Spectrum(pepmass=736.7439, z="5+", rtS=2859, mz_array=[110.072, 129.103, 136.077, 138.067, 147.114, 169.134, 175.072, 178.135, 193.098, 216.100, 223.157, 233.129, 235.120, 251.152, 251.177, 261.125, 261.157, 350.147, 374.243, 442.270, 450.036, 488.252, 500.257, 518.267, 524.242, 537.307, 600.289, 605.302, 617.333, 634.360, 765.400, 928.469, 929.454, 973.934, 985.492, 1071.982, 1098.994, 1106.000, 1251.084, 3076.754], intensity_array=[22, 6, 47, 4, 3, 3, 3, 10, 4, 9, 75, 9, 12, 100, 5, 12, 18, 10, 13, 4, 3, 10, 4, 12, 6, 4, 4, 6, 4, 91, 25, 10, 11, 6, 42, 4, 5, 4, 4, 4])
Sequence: HIPHDPVALEEHFRDDDDGPVSSQGYMPYLNK picked at isotope +1 - 90%
Elemental formula: C162H236N44O53S | Monoisotopic mass: 3677.6845 Da | Cleavages seen: 10 of 31 | Taxon: Homo sapiens | Precursor neutral mass: 3678.683 Da (M+1 peak) | Stretches of unproven order: H1-I2, P3-D5, P6-Q24
Matched peaks: 110.072 imm. H | 129.103 y1-H2O+ | 136.077 imm. Y | 147.114 y1+ | 175.072 SS internal | 216.100 SQ internal | 223.157 a2+ | 233.129 PY-CO internal | 235.120 PH internal | 251.152 b2+ | 261.125 PY internal | 261.157 y2+ | 350.147 PHD internal | 374.243 y3+ | 488.252 PYLN internal | 537.307 y4+ | 600.289 b5+ | 617.333 y5-NH3+ | 634.360 y5+ | 765.400 y6+ | 928.469 y7+ | 985.492 y8+

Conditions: The sample was sourced from Homo sapiens. For these spectra the fragmentation method was HCD.